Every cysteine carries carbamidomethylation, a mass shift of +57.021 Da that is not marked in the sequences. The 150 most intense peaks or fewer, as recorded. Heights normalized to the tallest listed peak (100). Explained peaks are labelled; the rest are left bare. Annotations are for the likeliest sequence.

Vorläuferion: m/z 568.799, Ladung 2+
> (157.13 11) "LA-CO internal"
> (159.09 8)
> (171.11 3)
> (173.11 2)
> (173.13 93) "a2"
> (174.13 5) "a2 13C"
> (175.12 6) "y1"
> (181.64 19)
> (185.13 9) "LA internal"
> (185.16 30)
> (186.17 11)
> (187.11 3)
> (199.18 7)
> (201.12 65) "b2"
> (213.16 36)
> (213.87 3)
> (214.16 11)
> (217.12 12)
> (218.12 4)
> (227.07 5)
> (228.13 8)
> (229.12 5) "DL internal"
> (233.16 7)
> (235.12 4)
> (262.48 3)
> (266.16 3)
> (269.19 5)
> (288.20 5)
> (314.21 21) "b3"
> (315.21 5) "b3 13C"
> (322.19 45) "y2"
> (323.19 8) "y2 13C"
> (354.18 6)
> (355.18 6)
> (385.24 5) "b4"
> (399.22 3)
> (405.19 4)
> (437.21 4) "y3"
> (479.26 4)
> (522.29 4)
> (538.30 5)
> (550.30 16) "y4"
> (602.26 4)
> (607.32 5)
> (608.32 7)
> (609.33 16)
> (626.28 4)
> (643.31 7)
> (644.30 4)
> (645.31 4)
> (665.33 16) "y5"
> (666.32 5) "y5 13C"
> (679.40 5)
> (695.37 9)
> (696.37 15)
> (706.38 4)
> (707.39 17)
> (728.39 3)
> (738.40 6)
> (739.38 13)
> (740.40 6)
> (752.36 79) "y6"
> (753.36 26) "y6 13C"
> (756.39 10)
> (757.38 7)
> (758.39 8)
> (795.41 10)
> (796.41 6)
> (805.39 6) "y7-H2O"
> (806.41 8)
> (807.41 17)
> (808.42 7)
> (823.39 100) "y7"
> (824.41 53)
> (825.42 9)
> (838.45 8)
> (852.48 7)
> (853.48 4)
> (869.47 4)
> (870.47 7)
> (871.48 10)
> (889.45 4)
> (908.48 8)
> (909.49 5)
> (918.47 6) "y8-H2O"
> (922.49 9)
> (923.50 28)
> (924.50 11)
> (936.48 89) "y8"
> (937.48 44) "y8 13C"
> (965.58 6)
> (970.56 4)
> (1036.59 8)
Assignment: SLLASDLDFR - firm
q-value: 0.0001 | Source protein: Serine/threonine-protein kinase/endoribonuclease IRE1 (IRE1, P32361) | Protein positions: 333-342 | Protein's organism: Saccharomyces cerevisiae | Neutral mass: 1135.583 Da

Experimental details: The biological source of the sample is Saccharomyces cerevisiae. The study asks which proteins, especially retromer cargoes, accumulate in the vacuole when the retromer subunit Vps35 is missing. Vacuoles were isolated from wild-type and vps35 deletion budding yeast grown to stationary phase and compared by label-free proteomics. The sample: strain: BY4741; material: isolated vacuoles; genotype: vps35 deletion; time: stationary phase. Proteins were cut into peptides with trypsin. Fragmentation was carried out by HCD, with Orbitrap Eclipse as the instrument.